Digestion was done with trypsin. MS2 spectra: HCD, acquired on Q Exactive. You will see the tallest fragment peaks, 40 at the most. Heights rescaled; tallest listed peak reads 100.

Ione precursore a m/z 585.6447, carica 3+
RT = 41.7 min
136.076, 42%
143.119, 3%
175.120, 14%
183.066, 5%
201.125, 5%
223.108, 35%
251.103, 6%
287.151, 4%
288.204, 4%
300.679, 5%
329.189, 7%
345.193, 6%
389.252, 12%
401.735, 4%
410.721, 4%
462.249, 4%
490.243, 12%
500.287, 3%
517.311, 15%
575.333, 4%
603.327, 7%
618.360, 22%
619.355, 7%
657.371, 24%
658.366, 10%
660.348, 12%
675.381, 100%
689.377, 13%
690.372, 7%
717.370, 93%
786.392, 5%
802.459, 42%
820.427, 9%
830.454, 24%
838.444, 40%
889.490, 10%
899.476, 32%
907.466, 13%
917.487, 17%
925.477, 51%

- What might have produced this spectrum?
    FRGEIGGISYGTQTLR | firm

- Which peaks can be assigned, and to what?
  675.381: y6 | 717.370: b7 | 925.477: y8 | 136.076: immonium Y | 802.459: a8 | 838.444: y7 | 223.108: SY-CO internal | 899.476: b9-H2O | 830.454: b8 | 657.371: y6-H2O | 618.360: y5 | 917.487: b9 | 517.311: y4 | 175.120: y1 | 689.377: a7 | 907.466: y8-H2O | 389.252: y3 | 490.243: b4 | 660.348: b6 | 889.490: a9 | 820.427: y7-H2O | 603.327: b5 | 329.189: y6-H2O^2+ | 251.103: SY internal | 300.679: y5-H2O^2+ | 201.125: IS internal | 288.204: y2 | 410.721: y7-H2O^2+ | 287.151: b2-NH3 | 575.333: a5 | 462.249: a4 | 500.287: y4-NH3

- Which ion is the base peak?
  The peak at m/z 675.381 is the ion y6, which here means the last 6 residues (GTQTLR), charge 1+.

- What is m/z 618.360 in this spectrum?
  m/z 618.360 is y5: the last 5 residues (TQTLR), charge 1+.

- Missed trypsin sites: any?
  Yes; the enzyme missed 1, after R2.